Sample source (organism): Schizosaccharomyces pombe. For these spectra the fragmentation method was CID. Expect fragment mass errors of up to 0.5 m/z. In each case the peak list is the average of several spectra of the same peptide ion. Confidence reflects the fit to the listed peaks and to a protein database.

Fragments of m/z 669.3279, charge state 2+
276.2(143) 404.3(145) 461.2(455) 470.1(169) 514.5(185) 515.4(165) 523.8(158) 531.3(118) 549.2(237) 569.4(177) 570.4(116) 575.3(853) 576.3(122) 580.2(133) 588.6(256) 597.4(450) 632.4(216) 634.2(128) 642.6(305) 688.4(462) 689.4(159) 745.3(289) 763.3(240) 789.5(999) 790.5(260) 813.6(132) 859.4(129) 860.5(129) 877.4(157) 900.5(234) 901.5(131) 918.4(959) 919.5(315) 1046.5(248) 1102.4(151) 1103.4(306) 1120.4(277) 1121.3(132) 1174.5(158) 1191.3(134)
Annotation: [(789.5, "y7"), (918.4, "y8"), (575.3, "y5"), (688.4, "y6"), (461.2, "y4"), (597.4, "y10++"), (919.5, "y8 iso1"), (745.3, "b7-H2O"), (1120.4, "b10"), (790.5, "y7 iso1"), (1046.5, "y9"), (763.3, "b7"), (549.2, "b5"), (900.5, "y8-H2O"), (689.4, "y6 iso1"), (1174.5, "b11-NH3"), (523.8, "y9++"), (877.4, "b8"), (1102.4, "b10-H2O"), (404.3, "y3"), (1121.3, "b10 iso1"), (901.5, "y8-H2O iso1"), (859.4, "b8-H2O"), (576.3, "y5 iso1"), (531.3, "b5-H2O")]
Sequences that fit:
* GSFQETLNGWAK (confidence 0.99)
Molecular formula: C60H88N16O19; Monoisotopic mass: 1336.6412 Da; Protein's organism: Schizosaccharomyces pombe; Order taken from the database: G1-S2, A11-K12